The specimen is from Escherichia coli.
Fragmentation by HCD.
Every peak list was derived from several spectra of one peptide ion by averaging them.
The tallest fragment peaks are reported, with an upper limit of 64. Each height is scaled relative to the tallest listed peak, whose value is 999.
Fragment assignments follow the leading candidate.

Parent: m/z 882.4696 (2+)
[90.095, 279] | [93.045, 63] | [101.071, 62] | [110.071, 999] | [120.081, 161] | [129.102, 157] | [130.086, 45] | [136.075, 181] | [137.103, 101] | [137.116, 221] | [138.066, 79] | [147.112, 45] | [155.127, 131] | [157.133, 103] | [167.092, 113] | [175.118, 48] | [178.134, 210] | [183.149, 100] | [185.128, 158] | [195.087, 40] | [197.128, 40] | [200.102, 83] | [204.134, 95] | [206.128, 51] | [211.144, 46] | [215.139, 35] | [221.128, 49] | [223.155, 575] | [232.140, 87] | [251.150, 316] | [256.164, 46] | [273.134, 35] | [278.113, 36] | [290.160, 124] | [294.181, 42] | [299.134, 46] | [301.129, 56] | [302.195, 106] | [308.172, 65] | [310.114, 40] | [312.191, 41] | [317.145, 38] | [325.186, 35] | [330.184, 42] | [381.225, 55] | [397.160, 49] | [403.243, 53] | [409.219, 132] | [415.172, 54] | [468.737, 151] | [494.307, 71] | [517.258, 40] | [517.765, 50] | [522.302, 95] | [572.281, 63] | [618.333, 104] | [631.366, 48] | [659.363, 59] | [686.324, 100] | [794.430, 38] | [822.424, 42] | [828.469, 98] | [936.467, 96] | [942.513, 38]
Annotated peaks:
m/z 110.071: imm(H)
m/z 223.155: a(2)
m/z 251.150: b(2)
m/z 137.116: y(1)-H2O
m/z 136.075: imm(Y)
m/z 120.081: imm(F)
m/z 468.737: b(8)^2+
m/z 409.219: b(4)
m/z 155.127: y(1)
m/z 302.195: y(2)
m/z 618.333: y(5)
m/z 183.149: internal PI-CO
m/z 828.469: y(7)
m/z 936.467: b(8)
m/z 522.302: b(5)
m/z 494.307: a(5)
m/z 308.172: internal GLH
m/z 659.363: b(6)
m/z 301.129: internal HY
m/z 381.225: a(4)
m/z 415.172: internal HYN
m/z 403.243: y(3)
m/z 517.765: b(9)^2+ 13C
m/z 631.366: a(6)
m/z 211.144: internal PI
m/z 299.134: internal TNT-H2O
m/z 294.181: internal PIT-H2O
m/z 822.424: b(7)
m/z 312.191: internal PIT
m/z 197.128: internal IT-H2O
m/z 517.258: b(9)^2+
m/z 794.430: a(7)
m/z 942.513: y(8)
m/z 317.145: internal TNT
m/z 278.113: internal YN
m/z 325.186: internal NPI
m/z 273.134: internal HY-CO
m/z 215.139: internal IT
Hits:
#1 HITGLHYNPITNTFK(+8)	very strong, 98%
Matched intensity: 66%; From protein: Ubiquinone biosynthesis O-methyltransferase (ubiG, P17993); Protein's organism: Escherichia coli